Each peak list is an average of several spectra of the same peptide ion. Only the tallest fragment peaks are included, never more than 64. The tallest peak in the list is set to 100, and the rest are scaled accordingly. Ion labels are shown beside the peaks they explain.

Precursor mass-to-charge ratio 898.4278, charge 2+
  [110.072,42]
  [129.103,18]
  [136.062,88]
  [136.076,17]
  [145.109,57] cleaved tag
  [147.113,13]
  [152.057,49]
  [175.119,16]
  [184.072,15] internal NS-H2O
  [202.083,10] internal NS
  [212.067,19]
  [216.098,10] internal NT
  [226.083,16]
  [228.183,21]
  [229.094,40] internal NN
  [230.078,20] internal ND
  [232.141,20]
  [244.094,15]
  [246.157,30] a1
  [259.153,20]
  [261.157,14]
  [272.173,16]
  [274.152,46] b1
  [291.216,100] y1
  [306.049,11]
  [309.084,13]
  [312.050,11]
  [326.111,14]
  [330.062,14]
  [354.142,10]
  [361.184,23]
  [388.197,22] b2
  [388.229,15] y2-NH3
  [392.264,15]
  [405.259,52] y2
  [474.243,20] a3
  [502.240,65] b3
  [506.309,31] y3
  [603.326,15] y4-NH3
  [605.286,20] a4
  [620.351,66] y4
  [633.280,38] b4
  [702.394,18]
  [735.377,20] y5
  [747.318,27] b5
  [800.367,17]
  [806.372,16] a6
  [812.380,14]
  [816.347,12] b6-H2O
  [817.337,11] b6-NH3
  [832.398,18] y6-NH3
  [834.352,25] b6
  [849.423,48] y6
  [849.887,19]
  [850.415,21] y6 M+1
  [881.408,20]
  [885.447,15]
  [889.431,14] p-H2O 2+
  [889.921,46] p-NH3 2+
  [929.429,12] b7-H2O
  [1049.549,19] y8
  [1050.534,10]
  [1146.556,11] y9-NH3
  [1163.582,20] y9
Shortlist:
1. [+144.1021]-ENNMNSINDNTNK[+144.1021], probability 0.99
Chemical formula: C65[13C]6H118N22[15N]2O28S
Calculated monoisotopic mass: 1794.8410 Da
Share of listed intensity explained: 62%
Bonds covered: 12 of 12
Stretches of unproven order: none

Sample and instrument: The sample derives from Plasmodium falciparum. Tandem mass spectra were obtained by HCD.